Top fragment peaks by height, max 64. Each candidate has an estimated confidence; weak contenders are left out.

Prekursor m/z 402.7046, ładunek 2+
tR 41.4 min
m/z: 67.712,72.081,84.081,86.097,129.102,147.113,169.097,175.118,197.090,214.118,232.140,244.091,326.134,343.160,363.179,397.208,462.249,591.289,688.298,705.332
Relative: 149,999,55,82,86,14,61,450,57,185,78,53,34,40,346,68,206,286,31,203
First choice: VNEVMGR (99%)
Modifications: none | Formula: C32H57N11O11S | Bond coverage: 6 of 6 | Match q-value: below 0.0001
Identified fragments:
immonium V	72.081
y1	175.118
b2-17	197.090
b2	214.118
y2	232.140
internal-NE	244.091
b3-17	326.134
b3	343.160
y3	363.179
y4	462.249
y5	591.289
y6	705.332

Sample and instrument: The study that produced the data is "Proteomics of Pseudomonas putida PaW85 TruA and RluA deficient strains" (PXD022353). The biological material was derived from Pseudomonas putida KT2440. Recorded for this sample: strain: PaW85 (KT2440 isogenic); material: whole cells; genotype: rluA deletion; medium: M9 glucose + casamino acids; time: mid-log phase. Digestion enzyme: trypsin. Measured on LTQ Orbitrap XL.